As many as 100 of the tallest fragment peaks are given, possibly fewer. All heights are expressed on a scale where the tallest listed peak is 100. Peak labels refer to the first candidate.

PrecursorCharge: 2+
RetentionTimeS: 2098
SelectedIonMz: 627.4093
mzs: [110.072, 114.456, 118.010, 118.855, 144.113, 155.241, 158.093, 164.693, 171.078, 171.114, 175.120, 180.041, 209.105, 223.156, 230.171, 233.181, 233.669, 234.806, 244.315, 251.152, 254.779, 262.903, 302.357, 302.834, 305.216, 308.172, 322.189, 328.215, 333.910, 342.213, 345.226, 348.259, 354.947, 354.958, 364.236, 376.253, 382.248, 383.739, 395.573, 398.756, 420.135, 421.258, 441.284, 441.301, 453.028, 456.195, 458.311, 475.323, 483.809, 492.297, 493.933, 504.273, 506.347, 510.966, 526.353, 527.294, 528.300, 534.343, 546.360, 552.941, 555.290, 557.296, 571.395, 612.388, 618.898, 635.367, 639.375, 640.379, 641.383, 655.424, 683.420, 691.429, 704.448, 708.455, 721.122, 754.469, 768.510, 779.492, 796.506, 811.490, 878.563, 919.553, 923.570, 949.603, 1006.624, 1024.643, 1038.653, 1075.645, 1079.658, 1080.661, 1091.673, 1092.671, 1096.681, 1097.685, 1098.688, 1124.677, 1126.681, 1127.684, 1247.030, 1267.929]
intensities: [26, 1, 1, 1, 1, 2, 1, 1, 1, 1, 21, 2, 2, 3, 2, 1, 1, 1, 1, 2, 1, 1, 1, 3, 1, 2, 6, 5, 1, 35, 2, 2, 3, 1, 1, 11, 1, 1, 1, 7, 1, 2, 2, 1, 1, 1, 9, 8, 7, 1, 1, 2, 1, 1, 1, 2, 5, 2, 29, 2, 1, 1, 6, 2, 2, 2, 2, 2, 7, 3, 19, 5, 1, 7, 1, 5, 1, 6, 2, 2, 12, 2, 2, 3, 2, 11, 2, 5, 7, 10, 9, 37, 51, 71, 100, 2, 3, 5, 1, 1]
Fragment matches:
m/z 175.120: y1
m/z 345.226: y3
m/z 458.311: y4
m/z 571.395: y5
m/z 708.455: y6
m/z 779.492: y7
m/z 878.563: y8
m/z 376.253: b1
m/z 475.323: b2
m/z 546.360: b3
m/z 683.420: b4
m/z 342.213: b4++
m/z 796.506: b5
m/z 398.756: b5++
m/z 483.809: b7++
m/z 158.093: y1-NH3
m/z 441.284: y4-NH3
m/z 691.429: y6-NH3
m/z 348.259: a1
m/z 655.424: a4
m/z 768.510: a5
m/z 618.898: precursor-NH3++
m/z 308.172: int. VAH
m/z 322.189: int. AHI
m/z 364.236: int. HIL
m/z 421.258: int. VAHI
m/z 110.072: immonium H
m/z 305.216: tag ion
Plausible peptides:
#1 [+304.2071]-AVAHILGIR (confidence 0.99)
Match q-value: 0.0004
Precursor neutral mass: 1252.804 Da

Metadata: Derived from Mus musculus. Sample details: run type: fraction series; material: white adipose tissue; fraction: basic pH reverse phase fraction 12. The enzyme used for digestion was trypsin. Fragmentation: HCD; instrument: Q Exactive HF.